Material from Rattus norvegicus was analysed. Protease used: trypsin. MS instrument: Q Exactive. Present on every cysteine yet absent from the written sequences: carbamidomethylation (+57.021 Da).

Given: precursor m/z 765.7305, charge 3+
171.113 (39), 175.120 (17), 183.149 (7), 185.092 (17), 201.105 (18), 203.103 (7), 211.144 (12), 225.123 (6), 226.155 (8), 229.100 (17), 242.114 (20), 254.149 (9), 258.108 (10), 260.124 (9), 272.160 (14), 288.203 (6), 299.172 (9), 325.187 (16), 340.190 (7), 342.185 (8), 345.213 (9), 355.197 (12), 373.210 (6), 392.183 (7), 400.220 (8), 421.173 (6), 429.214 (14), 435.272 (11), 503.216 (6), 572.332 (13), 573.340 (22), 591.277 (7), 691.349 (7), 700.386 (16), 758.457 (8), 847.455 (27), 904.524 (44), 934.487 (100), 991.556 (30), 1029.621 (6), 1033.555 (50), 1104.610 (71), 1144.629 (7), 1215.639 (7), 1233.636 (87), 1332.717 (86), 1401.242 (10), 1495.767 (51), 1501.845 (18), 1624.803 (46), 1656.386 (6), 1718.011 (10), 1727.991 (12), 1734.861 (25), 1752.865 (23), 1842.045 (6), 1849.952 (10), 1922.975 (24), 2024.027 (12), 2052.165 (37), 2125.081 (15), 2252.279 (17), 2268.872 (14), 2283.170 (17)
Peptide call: AVTTGLQEYVEAVSFQHFIR, 99%
Chemical formula: C105H159N27O31; Theoretical neutral mass: 2294.1695 Da; Intensity explained: 69%; Bond coverage: 17 of 19; Precursor neutral mass: 2294.170 Da; Residues the ladder does not order: A1-V2, G5-L6
Ions assigned:
171.113 39 b2
175.120 17 y1
183.149 7 ?
185.092 17 TT-18 internal
201.105 18 ?
203.103 7 TT internal
211.144 12 ?
225.123 6 ?
226.155 8 ?
229.100 17 ?
242.114 20 TTG-18 internal
254.149 9 b3-18
258.108 10 QE internal
260.124 9 TTG internal
272.160 14 b3
288.203 6 y2
299.172 9 GLQ internal
325.187 16 ?
340.190 7 ?
342.185 8 y5-17^2
345.213 9 a4
355.197 12 b4-18
373.210 6 b4
392.183 7 EYV internal
400.220 8 TGLQ internal
421.173 6 QEY internal
429.214 14 ?
435.272 11 y3
503.216 6 ?
572.332 13 y4
573.340 22 ?
591.277 7 ?
691.349 7 ?
700.386 16 y5
758.457 8 ?
847.455 27 y6
904.524 44 ?
934.487 100 y7
991.556 30 ?
1029.621 6 ?
1033.555 50 y8
1104.610 71 y9
1144.629 7 ?
1215.639 7 y10-18
1233.636 87 y10
1332.717 86 y11
1401.242 10 ?
1495.767 51 y12
1501.845 18 ?
1624.803 46 y13
1656.386 6 ?
1718.011 10 ?
1727.991 12 ?
1734.861 25 y14-18
1752.865 23 y14
1842.045 6 ?
1849.952 10 ?
1922.975 24 y16
2024.027 12 y17
2052.165 37 ?
2125.081 15 y18
2252.279 17 ?
2268.872 14 ?
2283.170 17 ?